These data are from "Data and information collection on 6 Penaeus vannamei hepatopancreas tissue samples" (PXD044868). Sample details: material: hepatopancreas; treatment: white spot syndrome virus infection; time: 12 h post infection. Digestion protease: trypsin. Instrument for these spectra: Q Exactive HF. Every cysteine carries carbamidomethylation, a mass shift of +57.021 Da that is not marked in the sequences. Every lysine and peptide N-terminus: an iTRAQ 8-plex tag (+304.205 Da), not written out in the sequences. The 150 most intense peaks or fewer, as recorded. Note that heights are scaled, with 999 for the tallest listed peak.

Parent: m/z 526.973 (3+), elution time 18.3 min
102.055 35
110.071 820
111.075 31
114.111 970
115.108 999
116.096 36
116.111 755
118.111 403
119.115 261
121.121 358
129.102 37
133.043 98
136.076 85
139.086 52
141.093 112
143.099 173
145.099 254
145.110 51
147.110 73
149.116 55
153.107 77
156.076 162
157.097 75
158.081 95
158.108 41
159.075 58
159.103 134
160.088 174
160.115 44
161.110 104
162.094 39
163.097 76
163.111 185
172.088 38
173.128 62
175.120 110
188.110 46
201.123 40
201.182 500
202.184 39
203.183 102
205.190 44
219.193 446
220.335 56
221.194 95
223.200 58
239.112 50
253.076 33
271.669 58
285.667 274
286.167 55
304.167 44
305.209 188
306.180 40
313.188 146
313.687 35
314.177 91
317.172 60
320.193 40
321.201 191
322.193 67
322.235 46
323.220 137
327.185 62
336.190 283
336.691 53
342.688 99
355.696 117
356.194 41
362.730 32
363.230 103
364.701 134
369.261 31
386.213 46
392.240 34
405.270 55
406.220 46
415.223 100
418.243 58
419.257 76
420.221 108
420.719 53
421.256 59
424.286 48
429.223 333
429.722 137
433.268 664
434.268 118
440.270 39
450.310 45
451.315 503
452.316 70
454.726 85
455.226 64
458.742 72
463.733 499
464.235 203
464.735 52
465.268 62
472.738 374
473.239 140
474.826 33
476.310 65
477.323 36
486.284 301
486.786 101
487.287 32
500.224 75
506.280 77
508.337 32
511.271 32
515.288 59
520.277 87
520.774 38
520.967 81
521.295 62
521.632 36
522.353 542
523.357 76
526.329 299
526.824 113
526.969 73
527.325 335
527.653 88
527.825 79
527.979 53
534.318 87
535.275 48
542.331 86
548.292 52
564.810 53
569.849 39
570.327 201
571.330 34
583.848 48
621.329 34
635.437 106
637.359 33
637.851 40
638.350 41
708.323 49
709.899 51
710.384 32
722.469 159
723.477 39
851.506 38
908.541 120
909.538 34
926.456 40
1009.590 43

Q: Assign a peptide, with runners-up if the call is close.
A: QHTGESLAK
Match confidence: high

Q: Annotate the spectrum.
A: 451.315 is y1 | 522.353 is y2 | 635.437 is y3 | 722.469 is y4 | 851.506 is y5 | 908.541 is y6 | 1009.590 is y7 | 433.268 is b1 | 570.327 is b2 | 285.667 is b2++ | 336.190 is b3++ | 364.701 is b4++ | 429.223 is b5++ | 472.738 is b6++ | 564.810 is y8-H2O++ | 327.185 is b3-H2O++ | 710.384 is b4-H2O | 355.696 is b4-H2O++ | 420.221 is b5-H2O++ | 926.456 is b6-H2O | 463.733 is b6-H2O++ | 520.277 is b7-H2O++ | 405.270 is a1 | 542.331 is a2 | 520.967 is p-H2O+++ | 521.295 is p-NH3+++ | 526.969 is p+++ | 159.075 is TG internal | 173.128 is SL-CO internal | 201.123 is SL internal | 239.112 is HT internal | 102.055 is immonium E | 110.071 is immonium H | 305.209 is intact tag | 114.111 is reporter | 115.108 is reporter | 116.111 is reporter | 118.111 is reporter | 119.115 is reporter | 121.121 is reporter | 111.075 is immonium H isotope | 286.167 is b2++ isotope | 336.691 is b3++ isotope | 356.194 is b4-H2O++ isotope | 420.719 is b5-H2O++ isotope | 429.722 is b5++ isotope | 434.268 is b1 isotope | 452.316 is y1 isotope | 464.235 is b6-H2O++ isotope | 464.735 is b6-H2O++ 2nd isotope | 473.239 is b6++ isotope | 521.632 is p-NH3+++ isotope | 523.357 is y2 isotope | 571.330 is b2 isotope | 723.477 is y4 isotope | 909.538 is y6 isotope

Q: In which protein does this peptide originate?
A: CHK kinase-like domain-containing protein (C7M84_007593, A0A423TBU3), residues 233 to 241.